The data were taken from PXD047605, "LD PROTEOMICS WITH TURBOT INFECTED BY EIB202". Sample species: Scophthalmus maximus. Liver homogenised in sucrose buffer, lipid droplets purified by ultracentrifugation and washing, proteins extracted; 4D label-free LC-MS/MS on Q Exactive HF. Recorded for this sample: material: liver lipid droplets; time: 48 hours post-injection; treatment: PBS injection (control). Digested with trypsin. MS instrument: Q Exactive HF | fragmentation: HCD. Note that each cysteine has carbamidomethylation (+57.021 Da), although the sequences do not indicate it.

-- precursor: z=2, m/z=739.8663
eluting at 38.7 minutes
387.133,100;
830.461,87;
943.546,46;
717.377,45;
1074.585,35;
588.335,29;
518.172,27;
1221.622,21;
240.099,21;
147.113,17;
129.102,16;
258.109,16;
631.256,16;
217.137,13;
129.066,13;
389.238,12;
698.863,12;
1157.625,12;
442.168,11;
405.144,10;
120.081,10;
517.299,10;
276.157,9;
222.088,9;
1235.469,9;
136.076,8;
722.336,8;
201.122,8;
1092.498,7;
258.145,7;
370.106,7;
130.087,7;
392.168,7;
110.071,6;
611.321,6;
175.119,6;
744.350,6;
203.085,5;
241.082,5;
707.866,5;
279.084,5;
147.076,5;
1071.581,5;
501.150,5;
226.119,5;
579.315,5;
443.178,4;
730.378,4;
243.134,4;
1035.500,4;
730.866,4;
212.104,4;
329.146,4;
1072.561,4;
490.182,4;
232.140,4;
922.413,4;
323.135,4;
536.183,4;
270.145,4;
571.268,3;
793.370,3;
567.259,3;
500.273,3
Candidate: EQM(+15.99)MLLEAQLEK
Match confidence: confident, 99%
Modifications: oxidation on M3
Calculated monoisotopic mass: 1477.7157 Da
Matched intensity: 74%
Backbone bonds with an ion: 10 of 11
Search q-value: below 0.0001
Precursor neutral mass: 1477.718 Da
Order not fixed by the main ion series: E1-Q2
Interpreted peaks: {"y1-H2O": 129.102, "y1-NH3": 130.087, "y1": 147.113, "b2-H2O": 240.099, "b2-NH3": 241.082, "internal-LE": 243.134, "b2": 258.109, "y2-H2O": 258.145, "y2": 276.157, "internal-M(+15.99)M": 279.084, "internal-EAQ": 329.146, "b3-H2O": 387.133, "y3": 389.238, "internal-M(+15.99)ML": 392.168, "b3": 405.144, "y4-NH3": 500.273, "y4": 517.299, "b4-H2O": 518.172, "b4": 536.183, "y10-CH4SO++": 579.315, "y5": 588.335, "y10++": 611.321, "b5-H2O": 631.256, "precursor-CH4SO++": 707.866, "y6": 717.377, "precursor-H2O++": 730.866, "y7": 830.461, "y8": 943.546, "y9": 1074.585, "y10-CH4SO": 1157.625, "y10": 1221.622}